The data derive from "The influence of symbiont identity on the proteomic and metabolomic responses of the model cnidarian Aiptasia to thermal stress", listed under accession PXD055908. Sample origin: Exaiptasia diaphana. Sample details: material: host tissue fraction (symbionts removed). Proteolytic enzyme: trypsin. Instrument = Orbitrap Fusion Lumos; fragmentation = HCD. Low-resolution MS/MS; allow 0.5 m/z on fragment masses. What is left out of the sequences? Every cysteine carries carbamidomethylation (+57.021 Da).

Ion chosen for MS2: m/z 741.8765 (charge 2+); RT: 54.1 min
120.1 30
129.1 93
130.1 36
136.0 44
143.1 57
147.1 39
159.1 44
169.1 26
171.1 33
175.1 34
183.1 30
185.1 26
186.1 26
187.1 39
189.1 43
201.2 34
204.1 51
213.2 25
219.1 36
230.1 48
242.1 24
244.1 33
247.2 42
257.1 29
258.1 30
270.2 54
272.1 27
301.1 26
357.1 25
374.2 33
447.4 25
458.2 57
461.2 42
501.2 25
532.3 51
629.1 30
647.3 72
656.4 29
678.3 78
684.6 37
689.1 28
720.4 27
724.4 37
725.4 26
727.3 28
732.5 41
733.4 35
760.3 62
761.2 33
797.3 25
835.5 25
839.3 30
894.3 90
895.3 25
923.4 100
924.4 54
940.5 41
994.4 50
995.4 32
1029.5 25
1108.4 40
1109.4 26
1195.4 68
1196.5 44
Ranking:
1) TSVSNAYLDASGIGK | secure, 99%
PTMs: none
Monoisotopic mass: 1481.7362 Da
Organism: Exaiptasia diaphana
Residues whose order the peaks leave open: T1-S2, G12-I13
Peak identities: immonium Y = 136.0, y1 = 147.1, b2 = 189.1, y2 = 204.1, b3-H2O = 270.2, b4-H2O = 357.1, y4 = 374.2, y5 = 461.2, y6 = 532.3, y7 = 647.3, precursor-H2O++ = 732.5, y8 = 760.3, y8 M+1 = 761.2, y9 = 923.4, y9 M+1 = 924.4, y10 = 994.4, y10 M+1 = 995.4, y11 = 1108.4, y12 = 1195.4, y12 M+1 = 1196.5